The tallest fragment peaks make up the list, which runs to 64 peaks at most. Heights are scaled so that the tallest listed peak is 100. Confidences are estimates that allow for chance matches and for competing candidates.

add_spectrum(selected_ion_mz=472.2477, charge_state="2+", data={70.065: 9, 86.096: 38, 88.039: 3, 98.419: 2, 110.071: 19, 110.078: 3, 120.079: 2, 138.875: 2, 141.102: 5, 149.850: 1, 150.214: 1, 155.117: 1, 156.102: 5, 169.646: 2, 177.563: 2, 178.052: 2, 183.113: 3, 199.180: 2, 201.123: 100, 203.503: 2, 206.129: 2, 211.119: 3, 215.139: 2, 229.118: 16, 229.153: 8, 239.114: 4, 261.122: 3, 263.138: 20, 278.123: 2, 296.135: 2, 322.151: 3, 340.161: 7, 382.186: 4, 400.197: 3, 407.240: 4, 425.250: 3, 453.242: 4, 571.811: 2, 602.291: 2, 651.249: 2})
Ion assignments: a2 at 201.123; Imm-L/I at 86.096; y2 at 263.138; Imm-H at 110.071; b2 at 229.118; Imm-P at 70.065; int. TTH at 340.161; int. TH at 239.114; y3-18 at 382.186; int. TH-28 at 211.119; a1 at 88.039; y3 at 400.197; int. TTH-18 at 322.151; y5 at 602.291; Imm-F at 120.079; int. LT at 215.139
First choice: DILTTHPF (90%)
Modified residues: none; Formula: C44H66N10O13; Monoisotopic mass: 942.4811 Da; Precursor error: -0.2 ppm; Intensity explained: 79%; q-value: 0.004; From protein: Unconventional myosin-VIIa (Myo7a, P97479); Residues: 2147-2154; Precursor neutral mass: 942.481 Da; Termini: one end was not made by the enzyme; Residues whose order the peaks leave open: D1-I2, P7-F8

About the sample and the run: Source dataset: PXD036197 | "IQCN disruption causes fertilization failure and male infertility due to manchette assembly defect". The sample was obtained from Mus musculus. Conditions of this sample: strain: C57BL/6J; material: testis; time: 8 weeks of age; extract: calmodulin immunoprecipitation eluate. Digestion protease: trypsin. Note that the instrument was Q Exactive HF. These are deconvoluted peaks, so an ion of higher charge, the precursor included, can appear at its 1+ m/z.